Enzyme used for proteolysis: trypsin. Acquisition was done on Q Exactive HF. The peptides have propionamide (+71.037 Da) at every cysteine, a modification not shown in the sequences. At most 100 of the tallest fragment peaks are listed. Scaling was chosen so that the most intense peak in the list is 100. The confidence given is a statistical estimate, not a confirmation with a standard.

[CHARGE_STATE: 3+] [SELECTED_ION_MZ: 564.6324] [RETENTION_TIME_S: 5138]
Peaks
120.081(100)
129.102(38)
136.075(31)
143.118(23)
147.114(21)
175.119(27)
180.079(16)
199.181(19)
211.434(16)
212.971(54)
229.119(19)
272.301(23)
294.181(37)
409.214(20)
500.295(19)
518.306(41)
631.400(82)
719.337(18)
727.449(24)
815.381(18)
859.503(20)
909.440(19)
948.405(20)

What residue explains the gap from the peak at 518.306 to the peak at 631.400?
That is a gap of 113.094, so it matches leucine or isoleucine (L/I) (residue mass 113.084).

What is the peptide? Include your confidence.
RFITLIDNFYDFK, probability 99%

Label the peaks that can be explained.
147.114 y1 +K, 294.181 y2 +F, 409.214 y3 +D, 719.337 y5 +FY, 948.405 y7 +DN, 518.306 b4, 631.400 b5 +L, 859.503 b7 +ID, 129.102 y1-H2O, 815.381 y6-H2O, 500.295 b4-H2O, 727.449 b6-NH3, 229.119 int(ID), 120.081 F immonium, 136.075 Y immonium

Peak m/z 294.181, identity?
The m/z 294.181 peak is y2, meaning the last 2 residues (FK), charge 1+.

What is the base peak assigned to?
m/z: 120.081 | Ion: F immonium | Description: the immonium ion of phenylalanine